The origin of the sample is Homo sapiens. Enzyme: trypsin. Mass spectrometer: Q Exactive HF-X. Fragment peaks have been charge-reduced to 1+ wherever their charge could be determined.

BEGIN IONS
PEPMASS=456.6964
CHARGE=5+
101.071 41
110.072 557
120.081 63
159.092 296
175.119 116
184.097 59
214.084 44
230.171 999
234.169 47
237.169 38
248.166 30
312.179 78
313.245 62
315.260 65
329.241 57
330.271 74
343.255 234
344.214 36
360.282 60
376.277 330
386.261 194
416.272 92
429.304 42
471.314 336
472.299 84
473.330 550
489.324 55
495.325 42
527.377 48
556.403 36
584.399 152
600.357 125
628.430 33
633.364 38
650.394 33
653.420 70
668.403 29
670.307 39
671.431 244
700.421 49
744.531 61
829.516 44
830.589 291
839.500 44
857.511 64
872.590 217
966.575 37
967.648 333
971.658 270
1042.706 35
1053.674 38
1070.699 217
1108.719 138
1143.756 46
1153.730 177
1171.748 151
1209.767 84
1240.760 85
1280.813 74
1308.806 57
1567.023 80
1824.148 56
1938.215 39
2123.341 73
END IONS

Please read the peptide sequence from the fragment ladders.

Precursor m/z = 456.6964, charge = 5+, neutral mass = 2278.446 Da.

From the C-terminus, the y series, with water plus one proton (19.018) as its origin:
y1 175.119: +156.101 = R
y 744.531: +569.412 = residues not identified by this step
y 872.590: +128.059 = Q
y 971.658: +99.068 = V
y 1108.719: +137.061 = H
y 1209.767: +101.048 = T
y 1567.023: +357.256 = K(+229.16)
Subtracting the last y ion from MH+: 712.43 = residues not identified by this step

b ladder, starting at 1.007 for a proton, read from the N-terminus:
b1 343.255: +342.248 = L/I with the terminal +229.16
b2 472.299: +129.044 = E
b3 600.357: +128.058 = Q
b5 1070.699: +470.342 = perhaps K(+229.16) + L/I (order unknown)
b6 1171.748: +101.049 = T
b7 1308.806: +137.058 = H

Given the precursor mass, the b ion at 600.357 and the y ion at 1567.023 break bonds that are 113.08 apart: L/I

That gives [TMT6plex]-LEQLK[TMT6plex]THVQ[569.412]R; these steps do not settle the rest. Each L may be isoleucine.

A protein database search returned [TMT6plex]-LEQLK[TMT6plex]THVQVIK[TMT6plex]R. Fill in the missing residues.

The gap of 569.412 is VIK[TMT6plex], calculated 569.410.
Its calculated mass is 2278.446 Da, and the precursor gives 2278.446.

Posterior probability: 99%
Fragment matches:
101.071,Q immonium
110.072,H immonium
175.119,y1+
230.171,intact tag
315.260,a1+
343.255,b1+
472.299,b2+
600.357,b3+
628.430,y3-NH3+
744.531,y4+
872.590,y5+
971.658,y6+
1042.706,a5+
1053.674,b5-NH3+
1070.699,b5+
1108.719,y7+
1143.756,a6+
1153.730,b6-H2O+
1171.748,b6+
1209.767,y8+
1280.813,a7+
1308.806,b7+
1567.023,y9+